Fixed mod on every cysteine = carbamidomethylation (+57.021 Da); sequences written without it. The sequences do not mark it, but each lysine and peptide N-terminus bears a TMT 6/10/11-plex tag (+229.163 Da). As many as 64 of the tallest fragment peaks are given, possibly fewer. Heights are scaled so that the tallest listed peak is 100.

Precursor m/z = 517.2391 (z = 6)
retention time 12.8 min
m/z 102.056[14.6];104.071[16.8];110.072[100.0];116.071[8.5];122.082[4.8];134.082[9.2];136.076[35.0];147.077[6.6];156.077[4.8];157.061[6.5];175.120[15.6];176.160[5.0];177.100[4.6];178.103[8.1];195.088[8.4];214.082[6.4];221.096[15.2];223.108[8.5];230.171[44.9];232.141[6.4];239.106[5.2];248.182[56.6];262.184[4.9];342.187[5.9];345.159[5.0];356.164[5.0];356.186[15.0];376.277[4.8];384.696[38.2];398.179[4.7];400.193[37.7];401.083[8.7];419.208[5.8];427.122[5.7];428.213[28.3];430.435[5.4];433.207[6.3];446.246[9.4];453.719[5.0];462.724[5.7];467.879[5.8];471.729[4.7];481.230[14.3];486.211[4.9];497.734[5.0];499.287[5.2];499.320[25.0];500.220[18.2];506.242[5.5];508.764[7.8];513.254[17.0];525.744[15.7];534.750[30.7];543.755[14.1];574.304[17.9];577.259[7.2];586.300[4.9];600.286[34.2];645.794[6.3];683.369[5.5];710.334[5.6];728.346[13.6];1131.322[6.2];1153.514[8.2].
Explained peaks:
175.120  y1
232.141  y2
513.254  y5
600.286  y6
728.346  y7
433.207  y8^2+
1153.514  y12
577.259  y12^2+
645.794  y13^2+
446.246  b2
574.304  b3
356.186  b4^2+
384.696  b5^2+
428.213  b6^2+
471.729  b7^2+
543.755  b9^2+
710.334  y7-H2O
356.164  y7-NH3^2+
419.208  b6-H2O^2+
462.724  b7-H2O^2+
506.242  b8-H2O^2+
534.750  b9-H2O^2+
195.088  int(HG)
486.211  int(YGQH)
102.056  imm E
110.072  imm H
136.076  imm Y
230.171  whole tag
Top candidate: SEQHGSSSGLSSSYGQHGSGSHQSSGHGR
P(correct): 99%
Also possible: -
Modifications: only the fixed ones
Molecular formula: C120[13C]4H189N44[15N]O49
Error: +4.0 ppm
Organism: Homo sapiens
Neutral mass: 3097.391 Da
Order taken from the database: S1-E2, S8-G9, L10-Q16, G18-S21, S25-H27

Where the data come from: Organism: Mus musculus. Islet lysates blocked with MMTS, palmitoylated proteins captured on thiopropyl-sepharose with hydroxylamine cleavage (acyl-RAC), trypsin digested, TMT10plex labelled, nano-LC-MS/MS on Q Exactive HF. Conditions of this sample: material: pancreatic islets; extract: acyl-RAC palmitoylated protein enrichment. Proteolysis was carried out with trypsin. These spectra were measured on Q Exactive HF.